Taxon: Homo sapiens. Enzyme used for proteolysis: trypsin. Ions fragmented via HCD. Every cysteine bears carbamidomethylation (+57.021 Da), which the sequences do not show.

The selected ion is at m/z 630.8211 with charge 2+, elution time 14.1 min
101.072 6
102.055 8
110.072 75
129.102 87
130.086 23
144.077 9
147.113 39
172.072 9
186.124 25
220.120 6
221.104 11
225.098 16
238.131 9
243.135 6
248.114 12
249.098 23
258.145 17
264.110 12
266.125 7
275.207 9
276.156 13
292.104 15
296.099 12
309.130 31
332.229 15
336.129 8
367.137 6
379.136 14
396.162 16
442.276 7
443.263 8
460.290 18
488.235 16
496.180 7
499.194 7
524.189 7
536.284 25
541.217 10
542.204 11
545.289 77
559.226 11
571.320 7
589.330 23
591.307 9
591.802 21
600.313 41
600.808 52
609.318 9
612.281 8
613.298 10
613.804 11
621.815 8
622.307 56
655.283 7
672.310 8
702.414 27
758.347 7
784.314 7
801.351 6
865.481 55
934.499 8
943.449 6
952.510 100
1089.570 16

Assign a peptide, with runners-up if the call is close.
(+43.01)-QHSYIEQGKK - 99%

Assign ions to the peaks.
y1 +K (147.113), y2 +K (275.207), y3 +G (332.229), y4 +Q (460.290), y5 +E (589.330), y6 +I (702.414), y7 +Y (865.481), y8 +S (952.510), y9 +H (1089.570), y9^2+ (545.289), b1 +(+43.01)-Q (172.072), b2 +H (309.130), b3 +S (396.162), b4 +Y (559.226), b5 +I (672.310), b6 +E (801.351), y1-H2O (129.102), y1-NH3 (130.086), y4-H2O (442.276), y4-NH3 (443.263), y5-H2O (571.320), y8-H2O (934.499), y9-H2O^2+ (536.284), b2-NH3 (292.104), b3-NH3 (379.136), b4-H2O (541.217), b4-NH3 (542.204), b5-NH3 (655.283), a1 (144.077), p-H2O^2+ (621.815), p-NH3^2+ (622.307), int GK (186.124), int HS (225.098), int IE (243.135), imm(Q) (101.072), imm(E) (102.055), imm(H) (110.072)

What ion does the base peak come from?
The signal at m/z 952.510 corresponds to y8, namely the last 8 residues (SYIEQGKK), charge 1+.